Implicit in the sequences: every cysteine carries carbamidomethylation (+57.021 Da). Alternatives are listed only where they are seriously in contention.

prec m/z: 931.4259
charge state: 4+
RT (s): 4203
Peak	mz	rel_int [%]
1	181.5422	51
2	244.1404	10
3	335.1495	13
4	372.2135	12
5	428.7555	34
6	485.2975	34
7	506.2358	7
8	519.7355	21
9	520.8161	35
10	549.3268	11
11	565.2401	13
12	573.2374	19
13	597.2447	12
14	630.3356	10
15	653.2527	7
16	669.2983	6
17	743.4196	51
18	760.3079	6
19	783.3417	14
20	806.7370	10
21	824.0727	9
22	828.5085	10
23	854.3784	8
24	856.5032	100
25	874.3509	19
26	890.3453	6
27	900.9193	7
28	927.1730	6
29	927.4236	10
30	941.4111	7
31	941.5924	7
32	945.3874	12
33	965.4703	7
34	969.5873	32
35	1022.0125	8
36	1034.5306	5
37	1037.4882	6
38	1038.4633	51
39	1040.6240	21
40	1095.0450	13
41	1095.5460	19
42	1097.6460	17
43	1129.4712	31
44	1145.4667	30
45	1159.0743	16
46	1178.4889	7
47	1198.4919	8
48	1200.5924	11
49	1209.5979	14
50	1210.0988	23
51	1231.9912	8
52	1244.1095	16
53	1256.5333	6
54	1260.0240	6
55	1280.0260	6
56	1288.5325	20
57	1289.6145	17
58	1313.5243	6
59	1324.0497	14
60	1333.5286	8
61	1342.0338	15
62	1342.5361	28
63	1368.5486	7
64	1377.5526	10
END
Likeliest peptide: RPYGVGLLIAGYDDM(ox)GPHIFQTCP(ox)SANYFDCR - 0.70
Measured neutral mass: 3721.674 Da
Fragment assignments:
* 335.1495 = y2
* 372.2135 = b7 2+
* 428.7555 = b8 2+
* 485.2975 = b9 2+
* 520.8161 = b10 2+
* 549.3268 = b11 2+
* 573.2374 = y9 2+
* 597.2447 = y4
* 630.3356 = b6
* 653.2527 = y10 2+
* 743.4196 = b7
* 760.3079 = y5
* 806.7370 = b22 3+
* 828.5085 = a8
* 856.5032 = b8
* 874.3509 = y6
* 927.1730 = parent-NH3 4+
* 927.4236 = parent-NH3 4+ M+1
* 941.5924 = a9
* 945.3874 = y7
* 969.5873 = b9
* 1040.6240 = b10
* 1095.0450 = b20 2+
* 1095.5460 = b20 2+ M+1
* 1097.6460 = b11
* 1145.4667 = y9
* 1159.0743 = b21 2+
* 1200.5924 = b22-H2O 2+
* 1209.5979 = b22 2+
* 1210.0988 = b22 2+ M+1
* 1231.9912 = y20 2+
* 1289.6145 = b23 2+
* 1313.5243 = y21 2+
* 1333.5286 = y22-NH3 2+
* 1342.0338 = y22 2+
* 1342.5361 = y22 2+ M+1
* 1368.5486 = y23-H2O 2+
* 1377.5526 = y23 2+

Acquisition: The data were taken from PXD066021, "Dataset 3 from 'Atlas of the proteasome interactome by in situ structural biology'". Biological source: Homo sapiens. Sample conditions: strain: HCT116; material: cells; genotype: RPN11 biotin-TEV tagged knock-in; treatment: in situ SDA UV crosslinking. The sample was digested using trypsin. Mass spectrometer: Orbitrap Eclipse.